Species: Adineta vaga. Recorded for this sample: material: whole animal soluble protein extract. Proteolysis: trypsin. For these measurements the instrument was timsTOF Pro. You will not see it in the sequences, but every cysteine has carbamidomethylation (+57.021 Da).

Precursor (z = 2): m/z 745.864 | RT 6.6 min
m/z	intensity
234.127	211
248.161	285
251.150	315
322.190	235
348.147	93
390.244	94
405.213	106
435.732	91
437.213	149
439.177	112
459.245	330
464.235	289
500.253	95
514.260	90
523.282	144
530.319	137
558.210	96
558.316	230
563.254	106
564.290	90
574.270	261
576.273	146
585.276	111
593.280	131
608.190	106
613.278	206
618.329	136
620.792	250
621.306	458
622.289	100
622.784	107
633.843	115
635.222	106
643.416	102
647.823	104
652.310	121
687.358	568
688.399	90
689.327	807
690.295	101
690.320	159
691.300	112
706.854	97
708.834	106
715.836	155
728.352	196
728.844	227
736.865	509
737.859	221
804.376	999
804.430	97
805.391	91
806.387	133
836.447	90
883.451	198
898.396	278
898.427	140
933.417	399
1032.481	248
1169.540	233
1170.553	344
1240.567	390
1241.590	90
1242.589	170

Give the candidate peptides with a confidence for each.
LHAHVEPNETDTK
Confidence in the match: 99%

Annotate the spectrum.
y2 (248.161), b2 (251.150), b3 (322.190), AHVE internal (437.213), b4 (459.245), y4 (464.235), b9^2 (514.260), a5 (530.319), b5 (558.316), y10-H2O^2 (576.273), y10^2 (585.276), y5 (593.280), b11-H2O^2 (613.278), y11^2 (620.792), b11^2 (622.289), b6 (687.358), y12^2 (689.327), y6-NH3 (690.295), p-H2O^2 (736.865), y7 (804.376), y8 (933.417), y9 (1032.481), y10 (1169.540), y11 (1240.567)

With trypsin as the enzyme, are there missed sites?
Zero missed sites.

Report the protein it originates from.
Dynactin subunit 4 (IZO911_LOCUS23713, A0A818IEC4, Adineta steineri), residues 415 to 427; the same sequence is also encoded elsewhere (other genes: 2).

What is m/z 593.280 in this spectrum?
At m/z 593.280: y5, corresponding to the last 5 residues (ETDTK), charge 1+.